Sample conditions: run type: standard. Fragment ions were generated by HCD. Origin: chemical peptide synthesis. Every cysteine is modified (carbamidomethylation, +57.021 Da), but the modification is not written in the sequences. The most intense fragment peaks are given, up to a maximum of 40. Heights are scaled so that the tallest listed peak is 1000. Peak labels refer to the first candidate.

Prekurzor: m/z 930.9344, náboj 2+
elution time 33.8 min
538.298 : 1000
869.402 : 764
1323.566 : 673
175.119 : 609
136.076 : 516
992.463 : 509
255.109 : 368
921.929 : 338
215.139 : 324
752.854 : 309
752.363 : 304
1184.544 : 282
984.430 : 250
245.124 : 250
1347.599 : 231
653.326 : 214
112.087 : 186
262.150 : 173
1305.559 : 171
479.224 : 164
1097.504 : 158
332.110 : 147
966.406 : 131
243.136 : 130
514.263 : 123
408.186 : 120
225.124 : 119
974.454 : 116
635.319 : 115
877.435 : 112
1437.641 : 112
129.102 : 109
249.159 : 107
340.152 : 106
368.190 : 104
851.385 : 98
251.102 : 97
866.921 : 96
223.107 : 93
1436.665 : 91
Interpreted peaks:
112.087 immonium R-NH3
136.076 immonium Y
175.119 y1
215.139 a2
223.107 internal YS-CO
225.124 b2-H2O
243.136 b2
245.124 y2-NH3
251.102 internal YS
262.150 y2
332.110 internal DSE
340.152 b3-H2O
408.186 y3-NH3
514.263 b4
538.298 y4
635.319 y5-H2O
653.326 y5
752.363 y12^2
851.385 y7-H2O
869.402 y7
877.435 b7
921.929 p-H2O^2
966.406 y8-H2O
974.454 b8-H2O
984.430 y8
992.463 b8
1097.504 y9
1184.544 y10
1305.559 b11-H2O
1323.566 b11
1347.599 y11
1436.665 b12
Possible peptides:
#1 ELDRYSLDSEDLYSR, firm, 99%
Modifications: none | Elemental formula: C79H121N21O31 | Calculated mass: 1859.8537 Da | Matched intensity: 86%